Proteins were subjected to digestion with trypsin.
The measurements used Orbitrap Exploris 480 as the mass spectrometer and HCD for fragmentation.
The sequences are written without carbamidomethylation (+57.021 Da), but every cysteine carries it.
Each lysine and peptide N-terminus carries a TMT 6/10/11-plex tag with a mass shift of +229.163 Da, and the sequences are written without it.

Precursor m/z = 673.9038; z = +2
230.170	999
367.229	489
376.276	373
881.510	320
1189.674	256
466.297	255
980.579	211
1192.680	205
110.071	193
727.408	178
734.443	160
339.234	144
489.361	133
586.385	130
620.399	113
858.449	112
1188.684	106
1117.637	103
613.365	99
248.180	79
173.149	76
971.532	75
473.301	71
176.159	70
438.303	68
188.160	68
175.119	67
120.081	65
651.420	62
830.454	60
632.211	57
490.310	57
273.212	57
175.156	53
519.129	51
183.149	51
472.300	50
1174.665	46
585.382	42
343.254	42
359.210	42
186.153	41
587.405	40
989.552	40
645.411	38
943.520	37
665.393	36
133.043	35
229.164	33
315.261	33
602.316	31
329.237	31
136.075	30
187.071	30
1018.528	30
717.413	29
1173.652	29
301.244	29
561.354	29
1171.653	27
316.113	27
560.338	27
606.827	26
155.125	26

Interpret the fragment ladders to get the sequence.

The precursor sits at m/z 673.9038 with charge 2+, so the neutral mass is 1345.793 Da.

y fragments, read from the C-terminus, starting with one water and one proton (19.018):
y1 376.276: +357.258 = K(+229.16)
y2 489.361: +113.085 = L/I
y3 620.399: +131.038 = M
y4 734.443: +114.044 = N
y5 881.510: +147.067 = F
y6 980.579: +99.069 = V
MH+ minus the last y ion: 366.22 = H with the terminal +229.16

The b series is read from the N-terminus and starts from a proton (1.007):
b1 367.229: +366.222 = H with the terminal +229.16
b2 466.297: +99.068 = V
b3 613.365: +147.068 = F
b4 727.408: +114.043 = N
b5 858.449: +131.041 = M
b6 971.532: +113.083 = L/I
MH+ less water exceeds the last b ion by 357.26, corresponding to K(+229.16)

The peptide HVFNMLK is the match, with a theoretical mass of 1345.795 Da. Note that the steps do not separate L from I.

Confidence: 0.99
Fragment assignments:
y1 376.28
y2 489.36
y3 620.40
y4 734.44
y5 881.51
y6 980.58
b1 367.23
b2 466.30
b3 613.37
b4 727.41
b5 858.45
b6 971.53
y4-NH3 717.41
y4-NH3++ 359.21
a1 339.23
a2 438.30
a5 830.45
parent-NH3++ 665.39
Imm-H 110.07
Imm-F 120.08
intact tag 230.17